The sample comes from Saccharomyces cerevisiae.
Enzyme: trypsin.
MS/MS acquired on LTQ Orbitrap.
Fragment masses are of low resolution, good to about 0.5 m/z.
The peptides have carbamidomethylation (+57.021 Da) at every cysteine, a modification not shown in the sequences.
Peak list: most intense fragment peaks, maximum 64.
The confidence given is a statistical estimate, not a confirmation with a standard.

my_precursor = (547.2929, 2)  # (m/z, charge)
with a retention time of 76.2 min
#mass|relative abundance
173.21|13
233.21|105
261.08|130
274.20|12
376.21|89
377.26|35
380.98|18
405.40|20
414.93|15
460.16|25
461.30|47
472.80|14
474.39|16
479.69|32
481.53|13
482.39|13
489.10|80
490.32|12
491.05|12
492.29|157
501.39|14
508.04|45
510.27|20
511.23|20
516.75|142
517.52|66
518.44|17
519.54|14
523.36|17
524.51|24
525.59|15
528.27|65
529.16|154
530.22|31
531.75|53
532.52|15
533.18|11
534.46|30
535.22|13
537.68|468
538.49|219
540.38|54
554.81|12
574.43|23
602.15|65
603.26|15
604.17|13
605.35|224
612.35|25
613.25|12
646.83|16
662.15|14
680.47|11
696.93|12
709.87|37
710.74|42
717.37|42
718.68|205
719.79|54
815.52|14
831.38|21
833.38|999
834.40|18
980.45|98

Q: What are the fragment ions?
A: y4 492.29, y5 605.35, y6 718.68, y7 833.38, y8 980.45, b2 261.08, b3 376.21, b4 489.10, b5 602.15, b6 717.37, a2 233.21, a4 461.30, a5 574.43, b5+i 603.26, y6+i 719.79, y7+i 834.40

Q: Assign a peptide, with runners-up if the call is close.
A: IFDLIDTEK - near certain